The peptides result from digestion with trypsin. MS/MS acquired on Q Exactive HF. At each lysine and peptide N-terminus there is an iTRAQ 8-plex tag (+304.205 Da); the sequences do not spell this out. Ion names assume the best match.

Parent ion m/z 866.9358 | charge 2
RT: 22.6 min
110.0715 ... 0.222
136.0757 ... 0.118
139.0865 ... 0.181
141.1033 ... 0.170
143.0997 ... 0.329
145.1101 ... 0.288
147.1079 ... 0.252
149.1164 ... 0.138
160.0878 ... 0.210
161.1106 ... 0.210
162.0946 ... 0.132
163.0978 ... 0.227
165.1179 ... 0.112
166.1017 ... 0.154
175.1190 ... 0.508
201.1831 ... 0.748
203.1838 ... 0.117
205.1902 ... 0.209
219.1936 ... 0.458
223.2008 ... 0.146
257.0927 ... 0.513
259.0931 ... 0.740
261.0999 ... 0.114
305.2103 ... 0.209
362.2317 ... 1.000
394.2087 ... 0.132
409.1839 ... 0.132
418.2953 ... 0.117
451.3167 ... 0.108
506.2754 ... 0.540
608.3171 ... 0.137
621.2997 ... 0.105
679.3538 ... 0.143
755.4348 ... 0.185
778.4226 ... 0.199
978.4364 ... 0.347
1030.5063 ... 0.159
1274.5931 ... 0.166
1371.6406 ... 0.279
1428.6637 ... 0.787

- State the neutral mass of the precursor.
  The m/z less the proton mass (1.00728), all multiplied by 2, is 1731.857 Da.

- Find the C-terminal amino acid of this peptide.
  Arginine (R)

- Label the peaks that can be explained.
  175.1190,y_1
305.2103,whole tag
362.2317,b_1
394.2087,internal PPAQ
506.2754,y_4
621.2997,y_5
755.4348,b_5
978.4364,y_8
1274.5931,y_11
1371.6406,y_12

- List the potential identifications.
  1) GPPAQPMEDISMR - near certain, 99%

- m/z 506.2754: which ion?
  The peak at m/z 506.2754 belongs to y_4, i.e. the last 4 residues (ISMR), charge 1+.